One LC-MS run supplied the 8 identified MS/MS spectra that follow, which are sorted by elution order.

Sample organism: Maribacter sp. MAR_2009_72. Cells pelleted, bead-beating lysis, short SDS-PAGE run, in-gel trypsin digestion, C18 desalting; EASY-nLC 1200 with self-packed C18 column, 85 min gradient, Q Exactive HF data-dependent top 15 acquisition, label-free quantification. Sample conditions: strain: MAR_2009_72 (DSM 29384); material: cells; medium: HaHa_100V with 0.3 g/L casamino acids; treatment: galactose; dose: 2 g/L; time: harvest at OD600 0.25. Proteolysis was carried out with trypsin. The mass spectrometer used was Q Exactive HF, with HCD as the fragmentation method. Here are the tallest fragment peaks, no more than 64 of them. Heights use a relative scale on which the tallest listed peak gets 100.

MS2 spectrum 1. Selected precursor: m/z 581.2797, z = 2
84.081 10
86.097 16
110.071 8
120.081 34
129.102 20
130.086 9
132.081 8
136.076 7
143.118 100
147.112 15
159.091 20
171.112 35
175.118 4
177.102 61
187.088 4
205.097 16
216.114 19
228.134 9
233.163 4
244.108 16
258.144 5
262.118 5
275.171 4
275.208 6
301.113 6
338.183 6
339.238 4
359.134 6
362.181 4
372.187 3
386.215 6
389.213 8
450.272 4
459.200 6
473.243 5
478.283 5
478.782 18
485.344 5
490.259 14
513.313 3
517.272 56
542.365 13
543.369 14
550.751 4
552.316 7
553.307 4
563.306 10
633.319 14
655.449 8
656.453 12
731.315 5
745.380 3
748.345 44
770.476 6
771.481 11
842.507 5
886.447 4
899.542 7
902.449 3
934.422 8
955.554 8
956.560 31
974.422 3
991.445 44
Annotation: 84.08: imm(K-NH3) | 129.10: y1-H2O | 130.09: y1-NH3 | 143.12: a2 | 147.11: y1 | 159.09: imm(W) | 171.11: b2 | 216.11: int(GW-CO) | 228.13: b3 | 244.11: int(GW) | 258.14: y2-NH3 | 275.17: y2 | 359.13: int(GWD) | 372.19: y3-NH3 | 389.21: y3 | 459.20: y7-NH3++ | 490.26: y4 | 633.32: y5 | 731.32: y6-NH3 | 748.35: y6 | 934.42: y7 | 974.42: y8-NH3 | 991.45: y8
Assignment: AVGWDE[Methyl]TNQK (0.90)

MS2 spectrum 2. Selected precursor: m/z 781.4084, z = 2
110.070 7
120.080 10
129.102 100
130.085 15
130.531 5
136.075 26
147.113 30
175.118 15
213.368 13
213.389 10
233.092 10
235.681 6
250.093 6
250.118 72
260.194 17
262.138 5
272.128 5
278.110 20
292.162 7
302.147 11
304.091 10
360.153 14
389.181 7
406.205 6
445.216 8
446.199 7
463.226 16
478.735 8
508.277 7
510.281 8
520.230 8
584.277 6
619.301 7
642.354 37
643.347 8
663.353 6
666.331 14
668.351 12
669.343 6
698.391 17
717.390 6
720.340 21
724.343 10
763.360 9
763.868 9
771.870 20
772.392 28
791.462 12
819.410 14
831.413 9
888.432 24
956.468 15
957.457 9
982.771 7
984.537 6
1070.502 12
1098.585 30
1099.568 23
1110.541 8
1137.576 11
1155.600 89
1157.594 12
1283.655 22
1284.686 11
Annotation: 129.10: y1-H2O | 130.09: y1-NH3 | 136.08: imm(Y) | 147.11: y1 | 250.12: a2 | 260.19: y2 | 278.11: b2 | 292.16: int(YK) | 389.18: b3-NH3 | 406.21: b3 | 445.22: b4-H2O | 446.20: b4-NH3 | 463.23: b4 | 510.28: y4 | 642.35: y12++ | 668.35: y6 | 772.39: prec-NH3++ | 831.41: y7 | 888.43: y8 | 1098.59: y10 | 1137.58: y11-H2O | 1155.60: y11
Assignment: NYKGPLGYGTYSIK selected as M+1 (0.99)

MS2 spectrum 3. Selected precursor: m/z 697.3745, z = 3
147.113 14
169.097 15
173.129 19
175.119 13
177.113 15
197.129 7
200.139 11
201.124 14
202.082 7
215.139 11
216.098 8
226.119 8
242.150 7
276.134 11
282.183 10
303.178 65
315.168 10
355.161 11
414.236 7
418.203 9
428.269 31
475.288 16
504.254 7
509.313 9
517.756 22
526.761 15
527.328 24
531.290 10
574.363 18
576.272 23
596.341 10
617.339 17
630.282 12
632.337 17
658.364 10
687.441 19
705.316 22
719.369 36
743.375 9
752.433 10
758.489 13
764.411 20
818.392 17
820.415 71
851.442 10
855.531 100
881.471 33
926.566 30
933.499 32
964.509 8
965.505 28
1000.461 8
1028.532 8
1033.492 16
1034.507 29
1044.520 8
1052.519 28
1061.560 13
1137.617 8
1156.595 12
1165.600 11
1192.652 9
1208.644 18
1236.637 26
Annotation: 175.12: y1 | 303.18: y2 | 355.16: int(PQE) | 414.24: b4 | 418.20: y3 | 509.31: b5-H2O | 531.29: y4 | 632.34: y5 | 719.37: y6 | 743.38: int(PQEFQI) | 752.43: b7 | 820.42: y7 | 881.47: b8 | 933.50: y8 | 1028.53: b9 | 1044.52: y9-NH3 | 1061.56: y9 | 1156.60: b10 | 1208.64: y10
Assignment: GDIKIPQEFQITSTIDQR selected as M+1 (0.99)

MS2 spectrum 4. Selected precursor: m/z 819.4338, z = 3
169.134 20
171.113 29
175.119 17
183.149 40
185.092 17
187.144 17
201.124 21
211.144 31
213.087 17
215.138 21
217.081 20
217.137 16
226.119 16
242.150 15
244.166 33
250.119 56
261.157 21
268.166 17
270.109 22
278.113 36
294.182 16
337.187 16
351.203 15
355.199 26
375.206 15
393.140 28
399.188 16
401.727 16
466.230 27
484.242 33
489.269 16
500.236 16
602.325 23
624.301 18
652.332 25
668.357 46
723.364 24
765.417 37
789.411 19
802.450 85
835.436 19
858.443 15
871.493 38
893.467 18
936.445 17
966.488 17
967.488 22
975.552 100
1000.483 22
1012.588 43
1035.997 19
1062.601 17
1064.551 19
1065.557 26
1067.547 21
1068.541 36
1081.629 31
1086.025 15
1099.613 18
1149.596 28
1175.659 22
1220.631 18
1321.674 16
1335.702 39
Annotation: 250.12: a2 | 261.16: y2 | 278.11: b2 | 393.14: b3 | 399.19: int(DVSP) | 489.27: y4 | 652.33: y5 | 765.42: y6 | 893.47: b16-H2O++ | 975.55: y8 | 1175.66: y10
Assignment: NYDVSPDYKVVSIPILYDINK selected as M+1 (0.90)

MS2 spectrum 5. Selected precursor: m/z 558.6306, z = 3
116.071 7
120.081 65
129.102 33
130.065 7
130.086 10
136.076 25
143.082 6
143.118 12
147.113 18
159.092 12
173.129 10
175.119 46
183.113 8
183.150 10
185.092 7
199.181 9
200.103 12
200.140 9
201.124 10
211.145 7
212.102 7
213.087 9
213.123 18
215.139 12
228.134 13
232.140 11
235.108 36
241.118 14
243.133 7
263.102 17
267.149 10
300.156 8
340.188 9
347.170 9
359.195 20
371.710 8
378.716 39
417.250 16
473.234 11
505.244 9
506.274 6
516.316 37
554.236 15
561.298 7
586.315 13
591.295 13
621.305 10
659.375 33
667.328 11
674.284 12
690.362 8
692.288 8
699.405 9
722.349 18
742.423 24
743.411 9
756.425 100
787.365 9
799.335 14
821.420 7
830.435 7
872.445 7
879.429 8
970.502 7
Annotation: 120.08: imm(F) | 175.12: y1 | 183.15: int(LP-CO) | 200.10: int(AQ) | 211.15: int(LP) | 213.12: int(PE[Methyl]-CO) | 215.14: int(EL-CO) | 235.11: a2 | 241.12: int(PE[Methyl]) | 243.13: int(EL) | 263.10: b2 | 340.19: int(PE[Methyl]V) | 347.17: int(FAQ) | 378.72: y6++ | 417.25: y3 | 516.32: y4 | 659.38: y5 | 674.28: b6-H2O | 692.29: b6 | 756.43: y6 | 787.37: b7-H2O
Assignment: DFAQTELLPE[Methyl]VIER (0.90)

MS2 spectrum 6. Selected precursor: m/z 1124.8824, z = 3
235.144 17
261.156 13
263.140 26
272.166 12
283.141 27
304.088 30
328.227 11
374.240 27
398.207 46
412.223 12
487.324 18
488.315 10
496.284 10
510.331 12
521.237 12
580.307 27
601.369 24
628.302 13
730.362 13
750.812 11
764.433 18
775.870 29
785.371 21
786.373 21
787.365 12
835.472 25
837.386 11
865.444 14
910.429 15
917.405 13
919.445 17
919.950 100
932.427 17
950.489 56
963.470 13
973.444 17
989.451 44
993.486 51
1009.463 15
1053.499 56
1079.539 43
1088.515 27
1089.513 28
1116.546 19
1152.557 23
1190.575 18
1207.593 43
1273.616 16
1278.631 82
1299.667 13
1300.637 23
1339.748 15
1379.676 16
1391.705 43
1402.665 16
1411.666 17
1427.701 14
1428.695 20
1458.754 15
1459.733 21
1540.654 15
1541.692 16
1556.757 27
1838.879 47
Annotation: 328.23: b3 | 374.24: y3 | 487.32: y4 | 510.33: b5-H2O | 521.24: int(KDYN) | 601.37: y5 | 764.43: y6 | 775.87: b14++ | 835.47: y7 | 950.49: y8 | 1079.54: y9 | 1190.58: y10-NH3 | 1207.59: y10 | 1278.63: y11 | 1379.68: b12 | 1391.71: y12
Assignment: TILSLTDKDYNDNGMADLLAQEDAYNLNIK selected as M+1 (0.85)

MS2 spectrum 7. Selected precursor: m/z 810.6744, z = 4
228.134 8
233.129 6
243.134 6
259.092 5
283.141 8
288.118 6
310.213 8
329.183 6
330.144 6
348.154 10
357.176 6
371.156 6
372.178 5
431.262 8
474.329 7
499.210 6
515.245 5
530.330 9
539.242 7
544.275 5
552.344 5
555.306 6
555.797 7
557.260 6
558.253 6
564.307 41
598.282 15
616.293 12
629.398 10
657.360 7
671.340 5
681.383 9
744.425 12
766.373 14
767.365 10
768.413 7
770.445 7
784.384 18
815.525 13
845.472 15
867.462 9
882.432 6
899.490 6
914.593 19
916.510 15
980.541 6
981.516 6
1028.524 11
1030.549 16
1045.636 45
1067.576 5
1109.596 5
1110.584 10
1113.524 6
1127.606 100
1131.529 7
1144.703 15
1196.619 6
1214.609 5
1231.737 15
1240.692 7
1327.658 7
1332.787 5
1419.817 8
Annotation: 228.13: b2 | 243.13: int(LE) | 259.09: int(EE) | 283.14: int(PNA) | 288.12: int(TAD) | 310.21: int(PVL) | 329.18: b3 | 330.14: int(PYS-H2O) | 348.15: int(PYS) | 372.18: int(LEE) | 431.26: y4 | 515.25: b5 | 530.33: y5 | 544.28: int(PYSPV) | 555.31: y11-H2O++ | 555.80: y11-NH3++ | 558.25: int(LEEW) | 564.31: y11++ | 598.28: b6-H2O | 616.29: b6 | 629.40: y6 | 657.36: int(PYSPVL) | 681.38: int(PVLLEE) | 744.43: y7 | 766.37: b8-H2O | 784.38: b8 | 845.47: y8 | 916.51: y9 | 1030.55: y10 | 1109.60: y11-H2O | 1110.58: y11-NH3 | 1113.52: b11-H2O | 1127.61: y11 | 1131.53: b11 | 1240.69: y12 | 1327.66: b13
Assignment: INTADTPAPYSPVLLEEWLPNATDVVNAVK selected as M+2 (0.99)

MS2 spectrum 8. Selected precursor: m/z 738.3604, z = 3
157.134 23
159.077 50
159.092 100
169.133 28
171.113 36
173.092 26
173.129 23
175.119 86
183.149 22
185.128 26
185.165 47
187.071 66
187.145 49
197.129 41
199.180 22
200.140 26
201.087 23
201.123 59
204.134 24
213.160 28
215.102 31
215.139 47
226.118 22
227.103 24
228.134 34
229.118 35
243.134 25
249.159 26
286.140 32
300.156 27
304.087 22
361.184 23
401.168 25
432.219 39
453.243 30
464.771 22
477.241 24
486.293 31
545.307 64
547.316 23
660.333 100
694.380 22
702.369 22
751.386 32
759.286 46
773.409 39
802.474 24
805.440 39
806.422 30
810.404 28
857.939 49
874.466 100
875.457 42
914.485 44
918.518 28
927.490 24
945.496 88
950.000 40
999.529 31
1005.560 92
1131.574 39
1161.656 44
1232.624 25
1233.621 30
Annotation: 159.08: a2 | 159.09: imm(W) | 175.12: y1 | 187.07: b2 | 286.14: b3 | 300.16: int(DLA) | 361.18: y3 | 401.17: b4 | 432.22: y4 | 545.31: y5 | 660.33: y6 | 773.41: y7 | 874.47: y8 | 927.49: y9-H2O | 945.50: y9 | 1131.57: y10 | 1232.62: y11 | 1233.62: y11 isotope
Assignment: DAVDYMLTATWATLDLAADR selected as M+1 (0.99)